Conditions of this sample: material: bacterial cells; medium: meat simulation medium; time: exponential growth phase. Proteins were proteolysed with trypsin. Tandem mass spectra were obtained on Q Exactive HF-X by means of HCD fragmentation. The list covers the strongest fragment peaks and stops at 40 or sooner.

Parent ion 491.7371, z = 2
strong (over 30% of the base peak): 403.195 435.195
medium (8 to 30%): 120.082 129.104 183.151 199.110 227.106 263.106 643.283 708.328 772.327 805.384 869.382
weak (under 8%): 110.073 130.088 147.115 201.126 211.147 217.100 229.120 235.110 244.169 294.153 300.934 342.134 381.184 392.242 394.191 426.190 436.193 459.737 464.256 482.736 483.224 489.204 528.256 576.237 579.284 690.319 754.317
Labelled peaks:
120.082  F immonium
129.104  y1-H2O
130.088  y1-NH3
147.115  y1
183.151  a2
199.110  int(PE-CO)
211.147  b2
217.100  int(FS-H2O)
227.106  int(PE)
235.110  int(FS)
263.106  int(DF)
294.153  y2
342.134  int(PED)
381.184  y3
403.195  y7-CH4SO 2+
426.190  y7-H2O 2+
435.195  y7 2+
459.737  parent-CH4SO 2+
464.256  y4-CH4SO
482.736  parent-H2O 2+
483.224  parent-NH3 2+
489.204  int(PEDF)
528.256  y4
576.237  int(PEDFS)
579.284  y5-CH4SO
643.283  y5
708.328  y6-CH4SO
754.317  y6-H2O
772.327  y6
805.384  y7-CH4SO
869.382  y7
Leading candidate: LPEDFSM[+15.9949]K
Certainty: high, 99%
Mods: oxidation on M7
Elemental formula: C43H67N9O15S
Calculated monoisotopic mass: 981.4477 Da
Precursor error: +12.1 ppm
Backbone bonds with an ion: 7 of 7
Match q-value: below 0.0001
Observed mass: 981.460 Da